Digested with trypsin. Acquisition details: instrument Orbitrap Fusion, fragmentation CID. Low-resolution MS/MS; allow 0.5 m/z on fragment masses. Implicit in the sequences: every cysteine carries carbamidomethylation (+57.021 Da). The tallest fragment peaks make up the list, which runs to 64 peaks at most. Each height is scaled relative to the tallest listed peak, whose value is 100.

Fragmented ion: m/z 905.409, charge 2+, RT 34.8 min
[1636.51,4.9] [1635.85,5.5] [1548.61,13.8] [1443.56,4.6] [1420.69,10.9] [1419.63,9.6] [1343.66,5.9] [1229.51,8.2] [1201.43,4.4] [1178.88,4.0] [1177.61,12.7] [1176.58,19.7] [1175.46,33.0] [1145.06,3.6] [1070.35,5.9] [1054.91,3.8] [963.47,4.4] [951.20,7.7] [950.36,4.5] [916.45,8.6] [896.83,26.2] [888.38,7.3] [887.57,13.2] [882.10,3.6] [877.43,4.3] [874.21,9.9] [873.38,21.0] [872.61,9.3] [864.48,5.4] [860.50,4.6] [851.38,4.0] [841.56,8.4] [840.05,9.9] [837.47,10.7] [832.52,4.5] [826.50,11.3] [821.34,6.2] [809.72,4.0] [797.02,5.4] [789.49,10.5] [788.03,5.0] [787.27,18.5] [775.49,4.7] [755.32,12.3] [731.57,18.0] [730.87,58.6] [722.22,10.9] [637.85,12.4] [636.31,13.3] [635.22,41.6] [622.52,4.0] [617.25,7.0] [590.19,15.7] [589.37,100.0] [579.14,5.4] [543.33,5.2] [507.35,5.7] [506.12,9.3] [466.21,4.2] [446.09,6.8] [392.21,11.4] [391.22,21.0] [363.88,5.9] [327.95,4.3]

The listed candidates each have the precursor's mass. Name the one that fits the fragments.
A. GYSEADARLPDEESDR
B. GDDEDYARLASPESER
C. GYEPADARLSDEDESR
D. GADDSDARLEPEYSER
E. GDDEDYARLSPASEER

Answer: C (GYEPADARLSDEDESR). Compare the matched b and y ions: 5 for A, 6 for B, 13 for C, 8 for D and 3 for E.

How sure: 99%
Fragment matches:
| m/z | ion |
|---|---|
| 391.22 | y3 |
| 506.12 | y4 |
| 589.37 | y10^2 |
| 617.25 | y5-H2O |
| 635.22 | y5 |
| 636.31 | y5 isotope |
| 637.85 | y11-H2O^2 |
| 730.87 | y13^2 |
| 832.52 | a8 |
| 837.47 | y7 |
| 860.50 | b8 |
| 950.36 | y8 |
| 1175.46 | b11 |
| 1176.58 | b11 isotope |
| 1419.63 | b13 |
| 1443.56 | y13-NH3 |
| 1548.61 | b14 |
| 1635.85 | b15 |